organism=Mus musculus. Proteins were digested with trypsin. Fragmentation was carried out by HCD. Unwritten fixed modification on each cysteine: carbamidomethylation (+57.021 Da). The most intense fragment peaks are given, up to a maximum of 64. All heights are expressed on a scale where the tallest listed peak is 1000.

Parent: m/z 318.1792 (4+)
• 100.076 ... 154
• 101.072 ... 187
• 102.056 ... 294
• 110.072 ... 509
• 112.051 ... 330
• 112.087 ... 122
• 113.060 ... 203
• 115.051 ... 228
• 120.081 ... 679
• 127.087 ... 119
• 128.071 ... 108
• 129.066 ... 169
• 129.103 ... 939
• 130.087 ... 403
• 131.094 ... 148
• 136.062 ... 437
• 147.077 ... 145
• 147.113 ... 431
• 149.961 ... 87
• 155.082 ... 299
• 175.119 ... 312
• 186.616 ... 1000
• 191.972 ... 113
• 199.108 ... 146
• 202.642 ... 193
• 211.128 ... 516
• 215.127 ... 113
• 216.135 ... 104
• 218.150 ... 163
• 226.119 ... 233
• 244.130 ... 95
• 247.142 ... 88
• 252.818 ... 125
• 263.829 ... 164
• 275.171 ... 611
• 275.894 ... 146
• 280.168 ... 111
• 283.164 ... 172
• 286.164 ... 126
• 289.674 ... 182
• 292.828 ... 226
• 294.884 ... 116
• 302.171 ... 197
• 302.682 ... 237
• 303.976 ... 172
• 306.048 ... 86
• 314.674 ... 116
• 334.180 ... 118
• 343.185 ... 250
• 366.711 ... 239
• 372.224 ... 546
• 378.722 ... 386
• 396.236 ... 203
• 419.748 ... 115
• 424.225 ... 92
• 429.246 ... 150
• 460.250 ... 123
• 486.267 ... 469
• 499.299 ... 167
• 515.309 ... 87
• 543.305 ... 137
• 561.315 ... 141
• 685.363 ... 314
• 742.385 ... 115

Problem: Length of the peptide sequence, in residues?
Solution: It has 15 residues.

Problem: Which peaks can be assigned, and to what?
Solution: {"147.113": "y1 +K", "218.150": "y2 +A", "275.171": "y3 +G", "372.224": "y4 +P", "186.616": "y4++", "429.246": "y5 +G", "215.127": "y5++", "486.267": "y6 +G", "129.103": "b2++ +KK", "286.164": "b6++", "314.674": "b7++ +G", "685.363": "b8 +G", "343.185": "b8++", "130.087": "y1-NH3", "334.180": "b8-H2O++", "226.119": "internal PGA", "102.056": "E immonium"}

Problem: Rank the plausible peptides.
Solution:
* KKEAGGGGVGGPGAK 99%